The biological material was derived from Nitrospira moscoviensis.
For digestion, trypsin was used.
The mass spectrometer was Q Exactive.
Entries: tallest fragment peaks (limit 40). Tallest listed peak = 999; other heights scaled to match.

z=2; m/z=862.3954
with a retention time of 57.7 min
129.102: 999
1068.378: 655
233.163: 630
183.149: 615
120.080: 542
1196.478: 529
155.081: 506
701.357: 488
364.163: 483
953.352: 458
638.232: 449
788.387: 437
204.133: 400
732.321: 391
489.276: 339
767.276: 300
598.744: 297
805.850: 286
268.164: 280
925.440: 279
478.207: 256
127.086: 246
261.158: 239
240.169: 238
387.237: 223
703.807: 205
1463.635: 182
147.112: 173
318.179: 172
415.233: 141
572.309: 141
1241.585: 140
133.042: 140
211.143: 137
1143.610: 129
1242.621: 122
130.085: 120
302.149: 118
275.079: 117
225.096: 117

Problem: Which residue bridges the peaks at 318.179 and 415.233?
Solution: The residue matching the gap of 97.054 is proline (P), residue mass 97.053.

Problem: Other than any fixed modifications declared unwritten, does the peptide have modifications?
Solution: The answer is yes: carbamidomethylation on C10 and carbamidomethylation on C12.

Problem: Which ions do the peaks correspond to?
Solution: 147.112: y1 | 204.133: y2 | 364.163: y3 | 478.207: y4 | 638.232: y5 | 767.276: y6 | 953.352: y7 | 1068.378: y8 | 1196.478: y9 | 598.744: y9^2 | 703.807: y11^2 | 1463.635: y12 | 732.321: y12^2 | 805.850: y13^2 | 261.158: b2 | 318.179: b3 | 415.233: b4 | 129.102: y1-H2O | 130.085: y1-NH3 | 233.163: a2 | 387.237: a4 | 127.086: internal GP-CO | 155.081: internal GP | 183.149: internal PI-CO | 211.143: internal PI | 268.164: internal GPI | 275.079: internal C[+57.0215]N | 302.149: internal FGP | 120.080: immonium F | 133.042: immonium C(cam)

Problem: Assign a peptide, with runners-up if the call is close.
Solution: IFGPIKDWEC[+57.0215]NC[+57.0215]GK (near certain)

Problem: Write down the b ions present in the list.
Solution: b2, b3 and b4.